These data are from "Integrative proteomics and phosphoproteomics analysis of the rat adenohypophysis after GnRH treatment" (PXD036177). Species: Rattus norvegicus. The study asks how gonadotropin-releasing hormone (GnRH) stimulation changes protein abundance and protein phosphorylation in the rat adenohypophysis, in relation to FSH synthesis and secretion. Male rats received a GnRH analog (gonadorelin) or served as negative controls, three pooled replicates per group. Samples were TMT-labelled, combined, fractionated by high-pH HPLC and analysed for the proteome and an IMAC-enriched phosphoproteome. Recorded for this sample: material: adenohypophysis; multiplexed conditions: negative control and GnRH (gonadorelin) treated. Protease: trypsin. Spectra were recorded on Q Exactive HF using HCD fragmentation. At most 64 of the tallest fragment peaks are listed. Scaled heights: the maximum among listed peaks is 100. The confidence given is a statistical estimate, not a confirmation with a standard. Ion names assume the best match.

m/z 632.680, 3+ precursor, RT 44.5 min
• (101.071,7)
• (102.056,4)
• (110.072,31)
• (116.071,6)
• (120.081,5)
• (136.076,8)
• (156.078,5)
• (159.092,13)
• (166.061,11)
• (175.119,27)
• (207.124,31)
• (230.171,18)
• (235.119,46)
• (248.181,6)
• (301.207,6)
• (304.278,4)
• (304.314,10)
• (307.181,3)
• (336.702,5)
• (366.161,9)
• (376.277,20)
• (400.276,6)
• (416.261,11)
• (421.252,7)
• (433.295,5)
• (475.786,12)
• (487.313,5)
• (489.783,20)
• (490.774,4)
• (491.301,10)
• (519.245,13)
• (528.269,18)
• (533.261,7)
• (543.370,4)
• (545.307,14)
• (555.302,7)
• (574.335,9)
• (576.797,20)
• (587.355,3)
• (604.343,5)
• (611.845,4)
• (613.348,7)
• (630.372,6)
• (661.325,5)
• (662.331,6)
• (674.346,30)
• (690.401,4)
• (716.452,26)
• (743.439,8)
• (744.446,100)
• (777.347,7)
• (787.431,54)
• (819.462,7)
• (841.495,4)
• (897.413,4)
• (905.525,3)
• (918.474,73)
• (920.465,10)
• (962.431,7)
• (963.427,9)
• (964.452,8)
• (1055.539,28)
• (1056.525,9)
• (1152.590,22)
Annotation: 175.119 [y1 +R]; 416.261 [y3 +LQ]; 545.307 [y4 +E]; 674.346 [y5 +E]; 787.431 [y6 +I]; 918.474 [y7 +M]; 1055.539 [y8 +H]; 528.269 [y8++]; 1152.590 [y9 +P]; 576.797 [y9++]; 301.207 [b1 +[TMT6plex]-A]; 400.276 [b2 +V]; 487.313 [b3 +S]; 574.335 [b4 +S]; 744.446 [b6 +GL]; 841.495 [b7 +P]; 489.783 [b8++ +H]; 555.302 [b9++ +M]; 611.845 [b10++ +I]; 613.348 [b5-H2O]; 716.452 [a6]; 207.124 [internal PH-CO]; 235.119 [internal PH]; 366.161 [internal PHM]; 101.071 [immonium Q]; 102.056 [immonium E]; 110.072 [immonium H]; 230.171 [whole tag]
Candidate sequences:
1. [TMT6plex]-AVSSGLPHMIEELQR, probability 0.99
Modifications: a TMT 6/10/11-plex tag on the N-terminus | Calculated monoisotopic mass: 1895.0138 Da | Matched intensity: 71% | Precursor neutral mass: 1895.018 Da | Residues whose order the peaks leave open: G5-L6, L13-Q14